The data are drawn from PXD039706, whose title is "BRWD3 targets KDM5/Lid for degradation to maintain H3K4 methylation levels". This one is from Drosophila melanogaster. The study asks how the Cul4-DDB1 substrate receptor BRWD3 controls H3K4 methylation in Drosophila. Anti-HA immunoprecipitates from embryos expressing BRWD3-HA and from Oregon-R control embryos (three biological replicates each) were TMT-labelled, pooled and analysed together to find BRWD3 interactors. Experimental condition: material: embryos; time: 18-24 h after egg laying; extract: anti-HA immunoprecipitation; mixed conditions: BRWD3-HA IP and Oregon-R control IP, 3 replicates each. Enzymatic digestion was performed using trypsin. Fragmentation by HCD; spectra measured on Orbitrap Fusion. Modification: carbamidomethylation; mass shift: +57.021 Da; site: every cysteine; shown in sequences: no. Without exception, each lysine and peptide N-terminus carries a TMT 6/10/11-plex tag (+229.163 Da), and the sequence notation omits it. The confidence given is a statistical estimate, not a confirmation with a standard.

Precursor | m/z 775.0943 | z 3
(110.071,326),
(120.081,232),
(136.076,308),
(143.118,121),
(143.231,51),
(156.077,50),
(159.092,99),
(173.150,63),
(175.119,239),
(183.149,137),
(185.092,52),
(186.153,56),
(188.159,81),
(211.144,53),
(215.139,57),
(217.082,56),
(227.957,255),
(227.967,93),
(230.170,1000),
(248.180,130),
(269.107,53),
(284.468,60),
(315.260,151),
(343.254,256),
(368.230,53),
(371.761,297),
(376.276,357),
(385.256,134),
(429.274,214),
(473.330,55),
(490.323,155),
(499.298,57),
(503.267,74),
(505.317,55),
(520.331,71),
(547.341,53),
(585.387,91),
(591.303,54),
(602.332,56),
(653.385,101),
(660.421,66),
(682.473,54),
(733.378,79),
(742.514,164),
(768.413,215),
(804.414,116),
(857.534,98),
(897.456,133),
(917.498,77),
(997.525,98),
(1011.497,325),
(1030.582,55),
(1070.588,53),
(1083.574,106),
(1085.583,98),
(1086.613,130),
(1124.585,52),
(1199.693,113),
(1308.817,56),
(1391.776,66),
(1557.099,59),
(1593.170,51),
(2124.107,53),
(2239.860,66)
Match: LFYDENIINDDKPLR
How sure: 0.99
Competing matches: none
Molecular formula: C100[13C]8H169N23[15N]2O31
Monoisotopic mass: 2322.2625 Da
Precursor error: -0.6 ppm
Share of listed intensity explained: 55%
From protein: LD07342p (mip130, Q9W542)
Location: 146-160
Protein's organism: Drosophila melanogaster
Observed mass: 2322.261 Da
Residues whose order the peaks leave open: N9-D10, P13-L14
Assignments:
  120.081 imm. F
  136.076 imm. Y
  175.119 y1
  183.149 int PL-CO
  211.144 int PL
  230.170 tag ion
  315.260 a1
  343.254 b1
  368.230 y3-NH3
  371.761 y4(2+)
  385.256 y3
  429.274 y5(2+)
  490.323 b2
  653.385 b3
  742.514 y4
  768.413 b4
  857.534 y5
  897.456 b5
  1011.497 b6
  1086.613 y7
  1124.585 b7
  1199.693 y8